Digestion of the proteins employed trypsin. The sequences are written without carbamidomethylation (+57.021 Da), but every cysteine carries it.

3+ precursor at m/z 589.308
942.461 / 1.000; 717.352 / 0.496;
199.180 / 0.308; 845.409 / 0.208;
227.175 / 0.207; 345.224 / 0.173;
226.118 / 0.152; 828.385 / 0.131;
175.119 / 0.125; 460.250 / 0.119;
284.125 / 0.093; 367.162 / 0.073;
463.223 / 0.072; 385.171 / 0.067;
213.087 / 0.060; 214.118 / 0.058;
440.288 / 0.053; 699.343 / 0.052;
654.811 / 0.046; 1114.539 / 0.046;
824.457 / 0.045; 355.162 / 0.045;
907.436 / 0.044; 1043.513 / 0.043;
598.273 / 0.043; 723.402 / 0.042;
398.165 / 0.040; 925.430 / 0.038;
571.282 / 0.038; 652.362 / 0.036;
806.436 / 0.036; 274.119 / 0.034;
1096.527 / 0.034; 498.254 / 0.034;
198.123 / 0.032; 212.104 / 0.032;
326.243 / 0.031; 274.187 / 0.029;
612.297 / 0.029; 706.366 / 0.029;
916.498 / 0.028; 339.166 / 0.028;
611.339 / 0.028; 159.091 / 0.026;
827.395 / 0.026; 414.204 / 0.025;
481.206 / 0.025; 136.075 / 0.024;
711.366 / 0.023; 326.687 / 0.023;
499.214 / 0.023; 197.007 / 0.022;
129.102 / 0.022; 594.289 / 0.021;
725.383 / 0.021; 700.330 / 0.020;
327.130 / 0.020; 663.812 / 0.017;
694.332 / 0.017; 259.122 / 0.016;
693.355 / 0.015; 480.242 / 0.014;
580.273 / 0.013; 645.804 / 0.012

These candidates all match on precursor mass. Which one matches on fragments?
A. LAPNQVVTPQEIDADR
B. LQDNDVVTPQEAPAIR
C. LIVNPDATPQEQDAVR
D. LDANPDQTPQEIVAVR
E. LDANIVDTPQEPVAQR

Answer C: LIVNPDATPQEQDAVR. Counting the matched b and y ions gives 1 for A, 1 for B, 16 for C, 4 for D and 2 for E.

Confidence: 0.99
Identified fragments: y1 at 175.12, int. PQ-CO at 198.12, a2 at 199.18, int. NP at 212.10, int. PD at 213.09, int. VN at 214.12, int. PQ at 226.12, b2 at 227.18, y2 at 274.19, int. PDA at 284.13, b3 at 326.24, int. NPD at 327.13, y3 at 345.22, int. PQE at 355.16, int. PDAT at 385.17, int. NPDA at 398.17, y7-H2O++ at 414.20, b4 at 440.29, y4 at 460.25, y8-NH3++ at 463.22, y5-NH3 at 571.28, b6 at 652.36, y12-H2O++ at 654.81, y12++ at 663.81, y6-H2O at 699.34, y6-NH3 at 700.33, y6 at 717.35, b7 at 723.40, b8-H2O at 806.44, b8 at 824.46, y7-H2O at 827.40, y7-NH3 at 828.39, y7 at 845.41, y8-NH3 at 925.43, y8 at 942.46, y9 at 1043.51, y10-H2O at 1096.53, y10 at 1114.54